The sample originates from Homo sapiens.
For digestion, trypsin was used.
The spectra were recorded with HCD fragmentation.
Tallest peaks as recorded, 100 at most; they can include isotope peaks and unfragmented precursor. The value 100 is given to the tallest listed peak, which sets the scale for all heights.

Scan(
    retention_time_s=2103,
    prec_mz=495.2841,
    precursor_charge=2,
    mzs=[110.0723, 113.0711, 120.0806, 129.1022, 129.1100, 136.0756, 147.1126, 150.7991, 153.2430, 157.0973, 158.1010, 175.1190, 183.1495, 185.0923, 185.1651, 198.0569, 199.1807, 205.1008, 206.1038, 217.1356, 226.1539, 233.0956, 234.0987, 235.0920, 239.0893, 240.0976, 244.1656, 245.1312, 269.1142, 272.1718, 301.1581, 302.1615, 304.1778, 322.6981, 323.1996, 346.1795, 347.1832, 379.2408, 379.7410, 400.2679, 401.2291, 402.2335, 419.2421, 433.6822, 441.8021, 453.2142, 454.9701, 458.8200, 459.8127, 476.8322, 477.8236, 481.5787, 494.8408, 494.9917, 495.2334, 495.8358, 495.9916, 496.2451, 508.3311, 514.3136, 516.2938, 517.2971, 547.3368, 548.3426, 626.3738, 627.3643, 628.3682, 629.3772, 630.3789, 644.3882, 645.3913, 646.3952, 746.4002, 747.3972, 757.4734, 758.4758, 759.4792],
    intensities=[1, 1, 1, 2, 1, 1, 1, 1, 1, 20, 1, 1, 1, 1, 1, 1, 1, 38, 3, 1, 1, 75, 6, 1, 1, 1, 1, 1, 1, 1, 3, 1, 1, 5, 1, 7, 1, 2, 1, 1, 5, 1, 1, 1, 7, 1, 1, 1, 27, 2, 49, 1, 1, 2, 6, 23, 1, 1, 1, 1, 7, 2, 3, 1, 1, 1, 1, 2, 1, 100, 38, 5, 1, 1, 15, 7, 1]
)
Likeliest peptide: TMIPFRPK (firm, 99%)
Modifications: none
Formula: C46H76N12O10S
Precursor mass error: +0.8 ppm
Organism: Homo sapiens
Precursor neutral mass: 988.554 Da
Annotation: Imm-F (120.08), y1-H2O (129.10), y1 (147.11), a2 (205.10), a2 isotope (206.10), MI-CO internal (217.14), y2-H2O (226.15), b2 (233.10), b2 isotope (234.10), y2 (244.17), MI internal (245.13), FR internal (304.18), y5²⁺ (322.70), y5²⁺ isotope (323.20), b3 (346.18), b3 isotope (347.18), y6²⁺ (379.24), y6²⁺ isotope (379.74), y3 (400.27), PFR internal (401.23), PFR internal isotope (402.23), IPFR internal (514.31), y4 (547.34), y4 isotope (548.34), y5-NH3 (627.36), y5-NH3 isotope (628.37), y5 (644.39), y5 isotope (645.39), y5 2nd isotope (646.40), b6 (746.40), b6 isotope (747.40), y6 (757.47), y6 isotope (758.48), y6 2nd isotope (759.48)